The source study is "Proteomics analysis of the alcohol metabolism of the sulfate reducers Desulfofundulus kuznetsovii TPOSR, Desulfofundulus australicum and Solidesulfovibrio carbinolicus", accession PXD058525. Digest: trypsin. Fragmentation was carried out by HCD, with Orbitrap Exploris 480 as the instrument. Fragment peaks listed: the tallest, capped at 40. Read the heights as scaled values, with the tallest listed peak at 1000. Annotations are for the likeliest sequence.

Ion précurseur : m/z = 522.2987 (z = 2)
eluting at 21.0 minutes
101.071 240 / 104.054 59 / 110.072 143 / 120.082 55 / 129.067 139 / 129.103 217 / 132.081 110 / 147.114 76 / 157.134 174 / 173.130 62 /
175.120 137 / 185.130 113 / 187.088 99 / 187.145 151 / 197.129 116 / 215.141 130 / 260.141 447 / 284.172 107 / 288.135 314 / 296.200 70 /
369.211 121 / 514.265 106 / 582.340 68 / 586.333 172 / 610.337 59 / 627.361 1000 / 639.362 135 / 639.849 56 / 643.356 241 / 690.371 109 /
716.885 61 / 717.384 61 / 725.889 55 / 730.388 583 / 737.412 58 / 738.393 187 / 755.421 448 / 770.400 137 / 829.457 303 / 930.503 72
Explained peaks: 175.120: y1 | 187.145: a2 | 197.129: b2-H2O | 215.141: b2 | 296.200: b3-H2O | 586.333: y6 | 643.356: y7 | 730.388: y8 | 829.457: y9 | 930.503: y10
Candidate: LTVSGPLGGSR
Probability correct: 99%
Not ruled out: nothing close
Modifications: none | Elemental formula: C44H78N14O15 | Backbone bonds with an ion: 6 of 10 | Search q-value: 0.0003 | From protein: Pilus assembly protein PilM (C3Y92_17070, A0A4P6HS51) | Location: 409-419